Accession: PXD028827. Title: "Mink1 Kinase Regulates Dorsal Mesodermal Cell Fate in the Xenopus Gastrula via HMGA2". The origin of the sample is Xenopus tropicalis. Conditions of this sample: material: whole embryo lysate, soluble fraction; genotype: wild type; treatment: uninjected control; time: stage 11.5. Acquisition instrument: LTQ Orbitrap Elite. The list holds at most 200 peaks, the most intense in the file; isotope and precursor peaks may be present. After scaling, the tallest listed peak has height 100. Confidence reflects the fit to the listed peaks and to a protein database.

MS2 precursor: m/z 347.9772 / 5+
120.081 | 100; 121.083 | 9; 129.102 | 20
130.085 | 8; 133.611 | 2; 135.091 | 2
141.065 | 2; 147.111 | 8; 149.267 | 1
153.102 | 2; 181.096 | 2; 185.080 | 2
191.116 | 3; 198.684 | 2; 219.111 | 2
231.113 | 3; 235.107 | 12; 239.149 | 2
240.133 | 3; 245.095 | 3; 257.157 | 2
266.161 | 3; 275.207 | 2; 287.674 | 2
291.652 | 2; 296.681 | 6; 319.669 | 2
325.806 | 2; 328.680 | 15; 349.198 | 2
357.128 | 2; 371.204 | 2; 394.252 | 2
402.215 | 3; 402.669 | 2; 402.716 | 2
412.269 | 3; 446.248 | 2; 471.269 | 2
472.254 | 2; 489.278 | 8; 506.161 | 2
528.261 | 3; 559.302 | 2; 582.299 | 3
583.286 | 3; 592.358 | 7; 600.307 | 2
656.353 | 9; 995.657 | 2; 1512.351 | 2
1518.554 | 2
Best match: KQNTQFADFPM[Oxidation]HKK
Chance of being right: 0.99
Chemical formula: C77H118N22O22S
Calculated monoisotopic mass: 1734.8512 Da
Precursor error: -0.9 ppm
Share of listed intensity explained: 75%
Bonds covered: 10 of 13
Precursor neutral mass: 1734.850 Da
Residues whose order the peaks leave open: K1-Q2, F6-D8
Peak labels: 120.081 [b2-H2O²⁺], 129.102 [y1-H2O], 328.680 [y5²⁺], 656.353 [y5], 130.085 [y1-NH3], 147.111 [y1], 592.358 [y5-CH4SO], 296.681 [y5-CH4SO²⁺], 245.095 [internal PM[Oxidation]], 402.215 [y6²⁺], 266.161 [internal HK], 582.299 [b5-H2O], 191.116 [internal FA-CO], 412.269 [y3], 240.133 [b2-NH3], 583.286 [b5-NH3], 257.157 [b2], 600.307 [b5], 472.254 [b4], 371.204 [b3], 559.302 [y4], 291.652 [b5-H2O²⁺], 219.111 [internal FA], 394.252 [y3-H2O], 275.207 [y2], 239.149 [b2-H2O], 402.716 [y6²⁺ iso1]